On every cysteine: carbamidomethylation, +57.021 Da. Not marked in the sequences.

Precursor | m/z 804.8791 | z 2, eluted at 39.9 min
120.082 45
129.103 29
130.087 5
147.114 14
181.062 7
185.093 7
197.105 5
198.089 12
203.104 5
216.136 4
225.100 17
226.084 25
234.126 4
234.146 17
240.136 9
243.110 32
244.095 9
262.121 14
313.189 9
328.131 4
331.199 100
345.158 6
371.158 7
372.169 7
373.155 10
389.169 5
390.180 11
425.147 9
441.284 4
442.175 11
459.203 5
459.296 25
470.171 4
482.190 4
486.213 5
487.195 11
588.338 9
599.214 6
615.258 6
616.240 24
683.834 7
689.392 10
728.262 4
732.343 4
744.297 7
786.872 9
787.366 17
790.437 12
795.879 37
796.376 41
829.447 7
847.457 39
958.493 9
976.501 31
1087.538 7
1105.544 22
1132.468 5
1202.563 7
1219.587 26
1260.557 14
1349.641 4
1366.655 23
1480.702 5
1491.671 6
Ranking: {"QNFNEEGTTEKPSK": 0.99}
Modified residues: none; Error: +0.6 ppm; Intensity explained: 86%; Bond coverage: 13 of 13; Cleavage: one end was not made by the enzyme; Order not shown by the fragments: none
Peaks accounted for: F immonium 120.082; y(1)-H2O 129.103; y(1)-NH3 130.087; y(1) 147.114; internal PS 185.093; internal TT 203.104; y(2)-H2O 216.136; b(2)-H2O 225.100; b(2)-NH3 226.084; internal NF-CO 234.126; y(2) 234.146; b(2) 243.110; internal NE 244.095; internal NF 262.121; y(3)-H2O 313.189; y(3) 331.199; b(3)-H2O 372.169; b(3)-NH3 373.155; internal EGTT 389.169; b(3) 390.180; y(4)-H2O 441.284; y(4) 459.296; b(4)-H2O 486.213; b(4)-NH3 487.195; y(5) 588.338; b(5)-H2O 615.258; b(5)-NH3 616.240; y(12)^2 683.834; y(6) 689.392; y(13)-NH3^2 732.343; b(6)-H2O 744.297; y(7) 790.437; precursor-H2O^2 795.879; precursor-NH3^2 796.376; y(8)-H2O 829.447; y(8) 847.457; y(9)-H2O 958.493; y(9) 976.501; y(10)-H2O 1087.538; y(10) 1105.544; b(10)-H2O 1132.468; y(11)-NH3 1202.563; y(11) 1219.587; b(11)-H2O 1260.557; y(12)-NH3 1349.641; y(12) 1366.655; y(13) 1480.702

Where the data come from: Enzyme used for proteolysis: trypsin. Instrument: Orbitrap Exploris 480; fragmentation: HCD.